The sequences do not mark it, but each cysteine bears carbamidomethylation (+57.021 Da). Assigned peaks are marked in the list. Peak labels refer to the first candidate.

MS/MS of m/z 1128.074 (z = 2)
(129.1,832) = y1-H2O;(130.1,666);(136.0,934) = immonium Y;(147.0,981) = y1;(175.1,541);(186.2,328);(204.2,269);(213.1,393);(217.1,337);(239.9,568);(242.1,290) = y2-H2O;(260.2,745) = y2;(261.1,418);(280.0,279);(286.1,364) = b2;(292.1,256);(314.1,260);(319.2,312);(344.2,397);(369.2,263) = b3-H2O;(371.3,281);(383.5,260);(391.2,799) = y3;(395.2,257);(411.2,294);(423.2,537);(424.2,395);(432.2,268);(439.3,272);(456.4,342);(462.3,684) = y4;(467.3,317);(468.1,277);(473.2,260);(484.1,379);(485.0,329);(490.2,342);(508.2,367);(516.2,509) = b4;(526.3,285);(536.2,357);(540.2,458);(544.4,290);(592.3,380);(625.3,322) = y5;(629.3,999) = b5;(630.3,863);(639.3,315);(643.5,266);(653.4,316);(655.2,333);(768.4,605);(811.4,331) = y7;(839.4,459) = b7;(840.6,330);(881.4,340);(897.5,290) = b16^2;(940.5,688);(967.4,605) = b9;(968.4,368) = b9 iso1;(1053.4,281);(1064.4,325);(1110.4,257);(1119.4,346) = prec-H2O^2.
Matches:
- ERTELPLGAYQVSGEYAMIK (0.99)
PTMs: none; Monoisotopic mass: 2254.1304 Da; Backbone bonds with an ion: 11 of 19; Order not shown by the fragments: E1-R2, T3-E4, P6-L7, G8-A9, Y10-S13, G14-E15

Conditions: Sample species: Salmonella phage SPN3US. Sample details: material: cells; medium: M9CA medium with glucose. The enzyme used for digestion was trypsin. The instrument was Orbitrap Fusion Lumos. Fragment tolerance: 0.5 m/z.